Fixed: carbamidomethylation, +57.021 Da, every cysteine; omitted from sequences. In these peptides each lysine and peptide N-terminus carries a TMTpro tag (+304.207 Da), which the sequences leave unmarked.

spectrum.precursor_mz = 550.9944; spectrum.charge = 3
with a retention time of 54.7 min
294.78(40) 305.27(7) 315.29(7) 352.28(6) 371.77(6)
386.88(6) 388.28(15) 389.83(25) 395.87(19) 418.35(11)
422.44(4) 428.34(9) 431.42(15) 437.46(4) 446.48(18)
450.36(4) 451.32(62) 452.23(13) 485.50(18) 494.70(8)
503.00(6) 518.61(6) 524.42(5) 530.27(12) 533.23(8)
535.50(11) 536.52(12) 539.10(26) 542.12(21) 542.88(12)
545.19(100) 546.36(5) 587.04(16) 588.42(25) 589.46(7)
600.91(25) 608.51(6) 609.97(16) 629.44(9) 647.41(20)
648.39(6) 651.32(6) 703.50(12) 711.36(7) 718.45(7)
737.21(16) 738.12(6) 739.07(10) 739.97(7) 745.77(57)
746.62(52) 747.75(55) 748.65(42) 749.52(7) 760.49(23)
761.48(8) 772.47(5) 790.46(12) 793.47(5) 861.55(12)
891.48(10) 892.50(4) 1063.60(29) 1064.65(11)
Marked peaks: y1 +K (451.32), y2 +H (588.42), y2++ (294.78), y3 +D (703.50), y3++ (352.28), y4 +S (790.46), y4++ (395.87), y5 +T (891.48), y5++ (446.48), y6++ +L (503.00), b1 +I (418.35), b3 +QT (647.41), b4 +L (760.49), b5 +T (861.55), b5++ (431.42), b7 +SD (1063.60), b8++ +H (600.91), y4-H2O (772.47), b3-H2O (629.44), b4-H2O++ (371.77), b5-H2O++ (422.44), precursor-H2O+++ (545.19), y1 M+1 (452.23), y2 M+1 (589.46), b3 M+1 (648.39), b4 M+1 (761.48), y5 M+1 (892.50), b7 M+1 (1064.65)
Top candidate: IQTLTSDHK
ID confidence: 0.99
PTMs: only the fixed ones | Molecular formula: C60[13C]14H125N15[15N]4O22 | Mass error: +1.0 ppm | Matched intensity: 49% | Cleavages seen: 7 of 8 | Measured neutral mass: 1649.961 Da

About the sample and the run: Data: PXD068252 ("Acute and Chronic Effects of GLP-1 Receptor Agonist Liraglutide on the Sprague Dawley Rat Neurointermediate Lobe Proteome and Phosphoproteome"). Species of origin: Rattus norvegicus. Sample conditions: material: neurointermediate lobe of pituitary; strain: Sprague Dawley; fraction: 12. Cleavage enzyme: trypsin. Fragment spectra were generated by CID and measured on Orbitrap Fusion Lumos. Fragment m/z values are accurate only to about 0.5.